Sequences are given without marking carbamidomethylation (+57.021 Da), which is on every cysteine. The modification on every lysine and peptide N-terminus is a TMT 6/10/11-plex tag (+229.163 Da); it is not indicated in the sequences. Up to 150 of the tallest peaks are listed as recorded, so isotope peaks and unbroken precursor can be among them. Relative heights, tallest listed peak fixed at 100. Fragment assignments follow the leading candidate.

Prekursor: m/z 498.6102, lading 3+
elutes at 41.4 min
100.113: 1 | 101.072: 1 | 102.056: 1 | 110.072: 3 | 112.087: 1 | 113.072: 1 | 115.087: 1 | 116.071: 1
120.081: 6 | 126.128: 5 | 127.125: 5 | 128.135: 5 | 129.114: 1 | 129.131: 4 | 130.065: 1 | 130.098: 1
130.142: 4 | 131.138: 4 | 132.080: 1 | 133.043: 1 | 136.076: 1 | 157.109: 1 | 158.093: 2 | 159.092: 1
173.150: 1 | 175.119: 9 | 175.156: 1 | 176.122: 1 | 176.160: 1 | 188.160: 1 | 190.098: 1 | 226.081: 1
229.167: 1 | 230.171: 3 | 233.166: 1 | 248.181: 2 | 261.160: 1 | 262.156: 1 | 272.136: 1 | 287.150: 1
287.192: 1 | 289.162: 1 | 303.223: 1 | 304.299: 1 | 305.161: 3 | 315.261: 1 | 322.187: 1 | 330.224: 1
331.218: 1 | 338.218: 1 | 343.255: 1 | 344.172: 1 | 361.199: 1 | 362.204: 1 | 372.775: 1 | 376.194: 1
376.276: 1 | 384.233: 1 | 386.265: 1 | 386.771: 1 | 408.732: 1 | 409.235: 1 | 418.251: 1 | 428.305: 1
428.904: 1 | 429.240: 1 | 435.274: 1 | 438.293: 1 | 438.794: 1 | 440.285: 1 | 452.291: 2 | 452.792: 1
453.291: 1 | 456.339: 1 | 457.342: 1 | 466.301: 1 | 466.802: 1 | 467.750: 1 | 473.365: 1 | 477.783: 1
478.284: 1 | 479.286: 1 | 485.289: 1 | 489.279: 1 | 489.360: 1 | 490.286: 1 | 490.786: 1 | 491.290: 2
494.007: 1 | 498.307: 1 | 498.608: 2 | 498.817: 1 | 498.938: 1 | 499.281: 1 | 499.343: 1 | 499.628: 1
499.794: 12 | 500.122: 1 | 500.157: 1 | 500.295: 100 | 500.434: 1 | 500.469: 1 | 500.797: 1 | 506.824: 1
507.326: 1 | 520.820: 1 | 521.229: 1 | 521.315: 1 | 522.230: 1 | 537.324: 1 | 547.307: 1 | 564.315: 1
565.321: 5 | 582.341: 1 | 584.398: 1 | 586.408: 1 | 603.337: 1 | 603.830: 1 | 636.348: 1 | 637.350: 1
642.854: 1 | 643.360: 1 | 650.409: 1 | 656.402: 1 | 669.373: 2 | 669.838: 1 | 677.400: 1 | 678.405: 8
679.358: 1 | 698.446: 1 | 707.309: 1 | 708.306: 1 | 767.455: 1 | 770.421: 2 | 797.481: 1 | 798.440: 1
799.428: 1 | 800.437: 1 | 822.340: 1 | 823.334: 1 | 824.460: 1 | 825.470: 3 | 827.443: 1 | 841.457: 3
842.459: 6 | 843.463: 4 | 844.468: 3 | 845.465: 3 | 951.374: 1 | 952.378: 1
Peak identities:
| m/z | ion |
|---|---|
| 175.119 | y1 |
| 289.162 | y2 |
| 376.194 | y3 |
| 489.279 | y4 |
| 636.348 | y5 |
| 343.255 | b1 |
| 456.339 | b2 |
| 584.398 | b3 |
| 698.446 | b4 |
| 157.109 | y1-H2O |
| 158.093 | y1-NH3 |
| 272.136 | y2-NH3 |
| 841.457 | b5-NH3 |
| 315.261 | a1 |
| 498.608 | precursor³⁺ |
| 101.072 | Q immonium |
| 112.087 | R-NH3 immonium |
| 120.081 | F immonium |
| 129.114 | R immonium |
| 133.043 | C(cam) immonium |
| 230.171 | cleaved tag |
| 126.128 | tag reporter |
| 127.125 | tag reporter |
| 128.135 | tag reporter |
| 129.131 | tag reporter |
| 130.142 | tag reporter |
| 131.138 | tag reporter |
| 176.122 | y1+i |
| 457.342 | b2+i |
| 490.286 | y4+i |
| 498.938 | precursor³⁺+i |
| 637.350 | y5+i |
Shortlist:
1) IIQNCFLSNR, probability 90%
Molecular formula: C62[13C]4H109N18[15N]O18S; Monoisotopic mass: 1492.8023 Da; Error: +4.3 ppm; Intensity explained: 24%; Measured neutral mass: 1492.809 Da

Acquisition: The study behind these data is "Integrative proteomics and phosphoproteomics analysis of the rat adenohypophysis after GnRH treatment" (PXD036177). Sample origin: Rattus norvegicus. The sample: material: adenohypophysis; multiplexed conditions: negative control and GnRH (gonadorelin) treated. For digestion, trypsin was used. Instrument: Q Exactive HF; fragmentation: HCD.